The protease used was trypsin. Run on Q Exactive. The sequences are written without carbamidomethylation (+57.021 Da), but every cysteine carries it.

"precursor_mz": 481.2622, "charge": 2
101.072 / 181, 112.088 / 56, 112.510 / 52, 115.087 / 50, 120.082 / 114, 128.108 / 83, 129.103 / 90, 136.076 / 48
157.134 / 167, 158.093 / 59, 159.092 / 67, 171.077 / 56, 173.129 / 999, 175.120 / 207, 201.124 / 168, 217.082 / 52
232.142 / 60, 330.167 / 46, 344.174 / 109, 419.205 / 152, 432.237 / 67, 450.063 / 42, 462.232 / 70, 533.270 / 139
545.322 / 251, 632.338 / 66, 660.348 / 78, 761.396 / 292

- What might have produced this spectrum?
  * TVTDLAWR - high

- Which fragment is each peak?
  a2	173.129
y6	761.396
y4	545.322
y1	175.120
b2	201.124
y2-NH3	344.174
y5	660.348
y3	432.237
imm W	159.092
y1-NH3	158.093
imm R-NH3	112.088
int TD	217.082
int TDL	330.167

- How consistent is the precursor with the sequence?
  The theoretical m/z is 481.2587, which gives an error of +7.2 ppm.

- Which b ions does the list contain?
  b2.

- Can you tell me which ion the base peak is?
  The ion observed at m/z 173.129 is a2. It represents the first 2 residues (TV), charge 1+, minus CO.